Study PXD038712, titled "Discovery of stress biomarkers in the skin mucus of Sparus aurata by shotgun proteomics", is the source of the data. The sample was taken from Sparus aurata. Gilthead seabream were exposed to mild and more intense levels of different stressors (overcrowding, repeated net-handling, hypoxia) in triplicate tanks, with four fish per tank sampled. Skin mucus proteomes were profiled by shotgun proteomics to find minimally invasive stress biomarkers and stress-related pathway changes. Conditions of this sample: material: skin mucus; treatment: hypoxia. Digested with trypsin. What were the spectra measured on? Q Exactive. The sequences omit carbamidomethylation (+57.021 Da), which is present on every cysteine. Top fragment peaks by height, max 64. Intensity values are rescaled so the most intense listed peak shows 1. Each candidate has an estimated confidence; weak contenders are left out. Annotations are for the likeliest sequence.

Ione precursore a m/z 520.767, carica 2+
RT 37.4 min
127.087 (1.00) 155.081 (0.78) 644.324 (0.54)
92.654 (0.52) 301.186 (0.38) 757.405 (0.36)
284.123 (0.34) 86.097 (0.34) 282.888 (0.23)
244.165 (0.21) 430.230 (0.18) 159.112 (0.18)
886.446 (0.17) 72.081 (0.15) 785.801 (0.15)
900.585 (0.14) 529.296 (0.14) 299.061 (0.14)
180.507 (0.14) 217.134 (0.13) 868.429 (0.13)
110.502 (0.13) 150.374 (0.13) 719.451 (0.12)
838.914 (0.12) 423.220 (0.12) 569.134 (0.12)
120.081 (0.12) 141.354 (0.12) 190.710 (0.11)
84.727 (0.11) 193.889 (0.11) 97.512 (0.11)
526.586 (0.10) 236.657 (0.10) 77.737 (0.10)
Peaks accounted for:
* 244.165 = y2 +PK
* 301.186 = y3 +G
* 430.230 = y4 +E
* 529.296 = y5 +V
* 644.324 = y6 +D
* 757.405 = y7 +I
* 886.446 = y8 +E
* 155.081 = b2 +GP
* 284.123 = b3 +E
* 127.087 = a2
* 72.081 = imm. V
* 86.097 = imm. L/I
Possible peptides:
1) GPEIDVEGPK (confident, 99%)
Modified residues: none; Molecular formula: C45H73N11O17; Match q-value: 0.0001; From protein: AHNAK nucleoprotein (AHNAK, A0A671VWS5); Taxon: Sparus aurata; Measured neutral mass: 1039.519 Da